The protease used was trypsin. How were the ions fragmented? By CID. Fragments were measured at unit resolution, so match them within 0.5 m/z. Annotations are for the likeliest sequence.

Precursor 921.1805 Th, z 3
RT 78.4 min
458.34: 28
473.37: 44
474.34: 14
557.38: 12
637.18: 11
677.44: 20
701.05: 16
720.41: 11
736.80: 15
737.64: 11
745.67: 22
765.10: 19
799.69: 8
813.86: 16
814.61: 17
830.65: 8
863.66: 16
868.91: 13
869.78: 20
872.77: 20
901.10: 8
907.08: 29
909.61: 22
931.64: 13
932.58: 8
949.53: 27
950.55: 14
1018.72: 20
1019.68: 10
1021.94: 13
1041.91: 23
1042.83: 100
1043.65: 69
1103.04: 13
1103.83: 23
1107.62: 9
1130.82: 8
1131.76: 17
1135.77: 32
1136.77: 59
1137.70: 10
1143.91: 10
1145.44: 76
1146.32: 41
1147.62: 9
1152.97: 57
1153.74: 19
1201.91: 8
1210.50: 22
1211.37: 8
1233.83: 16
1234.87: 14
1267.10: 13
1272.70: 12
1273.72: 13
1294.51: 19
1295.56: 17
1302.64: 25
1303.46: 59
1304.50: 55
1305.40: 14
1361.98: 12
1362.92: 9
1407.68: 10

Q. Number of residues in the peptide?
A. Number of residues: 17.

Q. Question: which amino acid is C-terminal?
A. Residue: lysine (K).

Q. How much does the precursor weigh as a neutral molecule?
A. The calculation (m/z − 1.00728) × 3 returns 2760.520 Da.

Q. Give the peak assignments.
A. b2+ at 458.34; y2+ at 473.37; y2+ isotope at 474.34; b3+ at 557.38; b8++ at 637.18; b9++ at 701.05; b4+ at 720.41; y9++ at 745.67; b10++ at 765.10; y3+ at 830.65; b12-H2O++ at 863.66; b12++ at 872.77; y11++ or b13-H2O++ at 907.08; y4+ at 931.64; b6+ at 949.53; b6+ isotope at 950.55; y5+ at 1018.72; y5+ isotope at 1019.68; y13++ at 1021.94; y14++ at 1103.04; a7+ at 1107.62; b7+ at 1135.77; b15++ at 1145.44; y15++ at 1152.97; y16-NH3++ at 1201.91; y16++ at 1210.50; y7+ at 1233.83; y7+ isotope at 1234.87; b8+ at 1272.70; y8+ at 1361.98; y8+ isotope at 1362.92

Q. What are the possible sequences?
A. [TMT6plex]-LDVYTQWHQQSQSTK[TMT6plex]PK[TMT6plex] (0.99)

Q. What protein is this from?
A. Palladin (PALLD, Q8WX93), residues 1323 to 1339.

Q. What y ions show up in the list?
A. y2, y3, y4, y5, y7, y8, y9, y13, y14, y15 and y16.

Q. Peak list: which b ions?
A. b2, b3, b4, b6, b7, b8, b9, b10, b12 and b15.